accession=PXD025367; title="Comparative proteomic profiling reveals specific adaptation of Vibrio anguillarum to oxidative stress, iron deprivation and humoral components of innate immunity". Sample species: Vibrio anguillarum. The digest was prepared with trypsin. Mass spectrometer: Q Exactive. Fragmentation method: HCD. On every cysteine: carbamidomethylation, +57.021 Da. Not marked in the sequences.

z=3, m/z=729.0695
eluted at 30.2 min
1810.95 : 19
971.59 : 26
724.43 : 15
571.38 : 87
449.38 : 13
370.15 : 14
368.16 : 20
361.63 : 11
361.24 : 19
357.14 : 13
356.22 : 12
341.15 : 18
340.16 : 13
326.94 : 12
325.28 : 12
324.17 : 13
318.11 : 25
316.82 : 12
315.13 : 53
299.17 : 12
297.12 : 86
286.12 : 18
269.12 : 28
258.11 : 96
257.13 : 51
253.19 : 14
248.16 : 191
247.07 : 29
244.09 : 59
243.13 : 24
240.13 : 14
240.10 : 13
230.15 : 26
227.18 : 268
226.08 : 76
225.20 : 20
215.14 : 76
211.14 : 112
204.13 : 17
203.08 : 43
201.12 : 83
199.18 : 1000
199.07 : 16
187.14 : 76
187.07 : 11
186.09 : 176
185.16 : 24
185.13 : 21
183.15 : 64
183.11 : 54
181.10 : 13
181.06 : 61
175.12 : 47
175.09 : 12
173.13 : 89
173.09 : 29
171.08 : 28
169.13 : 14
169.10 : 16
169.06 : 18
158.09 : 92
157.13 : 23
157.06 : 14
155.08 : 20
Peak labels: internal-AT-H2O = 155.08, internal-NA-CO = 158.09, internal-AT = 173.09, internal-IS-CO = 173.13, internal-MA-CO = 175.09, internal-IS-H2O = 183.11, internal-PL-CO = 183.15, internal-NA = 186.09, internal-AD = 187.07, internal-TI-CO = 187.14, a2 = 199.18, internal-IS = 201.12, internal-MA = 203.08, internal-PL = 211.14, internal-TI = 215.14, internal-EN-H2O = 226.08, b2 = 227.18, y2-H2O = 230.15, internal-LE = 243.13, internal-EN = 244.09, internal-DM = 247.07, y2 = 248.16, internal-NAA = 257.13, internal-AAD = 258.11, internal-ENA-H2O = 297.12, internal-ENA = 315.13, internal-ADM = 318.11, b3 = 356.22, y3 = 361.24, y5 = 571.38, y9 = 971.59
First choice: LLENAAADMATISGQKPLITK
Estimated confidence: good, 90%
Theoretical neutral mass: 2184.1824 Da
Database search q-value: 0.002
Protein: Large ribosomal subunit protein uL5 (rplE, A0A191W6H8)
Residues: 49-69
Species: Vibrio anguillarum
Precursor neutral mass: 2184.187 Da
Stretches of unproven order: N4-I12, S13-K16, P17-L18, T20-K21